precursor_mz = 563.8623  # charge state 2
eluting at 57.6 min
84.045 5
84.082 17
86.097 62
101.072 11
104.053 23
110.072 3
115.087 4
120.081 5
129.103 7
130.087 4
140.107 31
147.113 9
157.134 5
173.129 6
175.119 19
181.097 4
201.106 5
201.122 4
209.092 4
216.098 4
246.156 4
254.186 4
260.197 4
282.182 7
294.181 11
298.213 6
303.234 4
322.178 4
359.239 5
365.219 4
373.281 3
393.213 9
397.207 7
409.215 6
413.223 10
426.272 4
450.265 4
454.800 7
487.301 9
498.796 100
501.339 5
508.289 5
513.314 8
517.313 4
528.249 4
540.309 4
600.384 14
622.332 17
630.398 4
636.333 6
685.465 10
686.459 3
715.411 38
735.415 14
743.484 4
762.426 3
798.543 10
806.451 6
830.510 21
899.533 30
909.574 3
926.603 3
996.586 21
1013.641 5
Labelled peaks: 86.097 Imm-L/I, 84.082 Imm-K-NH3, 101.072 Imm-Q, 685.465 y5, 798.543 y6, 147.113 y1, 129.103 y1-H2O, 173.129 a2, 84.045 Imm-Q-NH3, 501.339 y4, 1013.641 y8, 201.122 b2, 260.197 y2, 130.087 y1-NH3, 909.574 y7-NH3, 926.603 y7, 373.281 y3
ID: LSQLK(+56.03)QLLK
Probability: 75%
Precursor neutral mass: 1125.710 Da

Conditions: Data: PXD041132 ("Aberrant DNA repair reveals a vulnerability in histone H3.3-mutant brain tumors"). Sample from Homo sapiens. Sample details: strain: U2OS; material: cells (histone gel bands from total extract). enzyme=trypsin. Spectra from Q Exactive HF, fragmentation method HCD.